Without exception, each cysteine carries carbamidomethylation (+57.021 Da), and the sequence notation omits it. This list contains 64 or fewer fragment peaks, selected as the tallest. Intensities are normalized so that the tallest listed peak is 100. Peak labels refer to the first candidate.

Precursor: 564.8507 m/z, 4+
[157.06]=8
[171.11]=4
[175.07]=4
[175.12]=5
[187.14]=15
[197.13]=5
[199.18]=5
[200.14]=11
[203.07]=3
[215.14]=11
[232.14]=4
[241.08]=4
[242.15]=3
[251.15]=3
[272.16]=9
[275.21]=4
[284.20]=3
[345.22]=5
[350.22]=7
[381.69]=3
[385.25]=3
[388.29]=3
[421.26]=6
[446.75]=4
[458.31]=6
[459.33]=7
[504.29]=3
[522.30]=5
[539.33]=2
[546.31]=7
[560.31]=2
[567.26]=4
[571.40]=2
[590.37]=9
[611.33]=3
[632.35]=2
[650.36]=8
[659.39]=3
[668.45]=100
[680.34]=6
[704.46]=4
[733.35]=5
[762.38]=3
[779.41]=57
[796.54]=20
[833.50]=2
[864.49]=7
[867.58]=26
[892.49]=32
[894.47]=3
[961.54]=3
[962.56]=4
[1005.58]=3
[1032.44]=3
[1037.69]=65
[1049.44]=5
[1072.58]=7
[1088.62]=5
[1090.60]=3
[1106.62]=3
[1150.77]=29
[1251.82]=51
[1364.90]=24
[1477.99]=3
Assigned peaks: 175.12 y(1) +R, 232.14 y(2) +G, 345.22 y(3) +I, 458.31 y(4) +L, 571.40 y(5) +I, 668.45 y(6) +P, 796.54 y(7) +K, 867.58 y(8) +A, 1037.69 y(10) +GL, 1150.77 y(11) +L, 1251.82 y(12) +T, 1364.90 y(13) +I, 1477.99 y(14) +L, 350.22 b(3) +VLH, 421.26 b(4) +A, 522.30 b(5) +T, 650.36 b(6) +Q, 779.41 b(7) +E, 892.49 b(8) +L, 446.75 b(8) 2+, 1005.58 b(9) +I, 1106.62 b(10) +T, 504.29 b(5)-H2O, 632.35 b(6)-H2O, 762.38 b(7)-NH3, 381.69 b(7)-NH3 2+, 1088.62 b(10)-H2O, 864.49 a(8), 171.11 internal LG, 187.14 internal IT-CO, 197.13 internal IT-H2O, 200.14 internal AK, 215.14 internal IT, 242.15 internal GLA, 251.15 internal LH, 272.16 internal TLG, 284.20 internal LGL, 385.25 internal ITLG
First choice: VLHATQELITLGLAKPILIGR
P(correct): 0.99
Modifications: none
Elemental formula: C104H182N28O27
Mass error: +0.3 ppm
Bonds covered: 17 of 20
Order not fixed by the main ion series: V1-H3, G12-L13

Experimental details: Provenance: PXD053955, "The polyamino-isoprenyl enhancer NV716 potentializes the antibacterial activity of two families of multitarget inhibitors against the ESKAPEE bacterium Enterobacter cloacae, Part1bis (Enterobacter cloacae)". Material from Enterobacter cloacae was analysed. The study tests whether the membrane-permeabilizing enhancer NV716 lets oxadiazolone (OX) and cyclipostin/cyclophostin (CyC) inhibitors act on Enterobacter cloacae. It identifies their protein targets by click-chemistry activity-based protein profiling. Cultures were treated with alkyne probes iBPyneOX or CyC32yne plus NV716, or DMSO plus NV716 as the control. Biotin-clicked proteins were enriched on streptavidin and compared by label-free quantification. Sample conditions: strain: ATCC 23355; material: cell lysate; extract: streptavidin enrichment of click-labelled proteins. Digested with trypsin. The experiment used Q Exactive Plus as its mass spectrometer. Multiply charged fragments may be listed at their singly charged m/z, since the data were charge-deconvoluted.